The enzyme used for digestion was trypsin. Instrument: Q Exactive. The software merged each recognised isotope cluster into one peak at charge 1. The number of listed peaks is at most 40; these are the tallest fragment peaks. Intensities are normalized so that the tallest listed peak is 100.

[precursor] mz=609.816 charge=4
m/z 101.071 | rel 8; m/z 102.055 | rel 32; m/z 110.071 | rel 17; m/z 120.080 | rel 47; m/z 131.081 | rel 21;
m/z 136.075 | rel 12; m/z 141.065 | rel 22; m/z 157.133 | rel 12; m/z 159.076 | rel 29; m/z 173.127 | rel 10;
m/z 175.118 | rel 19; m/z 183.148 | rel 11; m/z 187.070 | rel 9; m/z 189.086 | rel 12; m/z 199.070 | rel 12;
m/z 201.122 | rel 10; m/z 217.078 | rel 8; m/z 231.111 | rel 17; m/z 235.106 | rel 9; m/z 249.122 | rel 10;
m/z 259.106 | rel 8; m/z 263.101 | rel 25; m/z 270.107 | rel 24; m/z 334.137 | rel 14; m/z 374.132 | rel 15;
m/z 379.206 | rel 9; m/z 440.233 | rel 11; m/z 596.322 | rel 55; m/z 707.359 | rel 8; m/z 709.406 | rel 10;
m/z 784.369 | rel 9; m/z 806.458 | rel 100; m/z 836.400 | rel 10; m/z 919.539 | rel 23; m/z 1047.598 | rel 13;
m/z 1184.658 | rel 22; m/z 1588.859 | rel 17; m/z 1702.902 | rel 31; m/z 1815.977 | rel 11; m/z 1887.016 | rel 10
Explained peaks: [(101.071, "imm(Q)"), (102.055, "imm(E)"), (110.071, "imm(H)"), (120.080, "imm(F)"), (131.081, "a_2"), (136.075, "imm(Y)"), (141.065, "b_2-18"), (159.076, "b_2"), (175.118, "y_1"), (187.070, "internal-DA"), (189.086, "internal-SE-28"), (199.070, "internal-SE-18"), (217.078, "internal-SE"), (235.106, "internal-FD-28"), (263.101, "internal-FD"), (270.107, "b_3-18"), (334.137, "internal-FDA"), (379.206, "internal-QLH"), (440.233, "y_3"), (596.322, "y_5"), (709.406, "y_6"), (806.458, "y_7"), (919.539, "y_8"), (1047.598, "y_9"), (1184.658, "y_10"), (1588.859, "y_13"), (1702.902, "y_14"), (1815.977, "y_15"), (1887.016, "y_16")]
Possible sequences:
1) ASEFDALNYQLHQLPIGVQHR (99%)
Chemical formula: C109H166N32O32 | Monoisotopic mass: 2435.2346 Da | Intensity explained: 84% | Bonds covered: 13 of 20 | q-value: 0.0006 | Observed mass: 2435.235 Da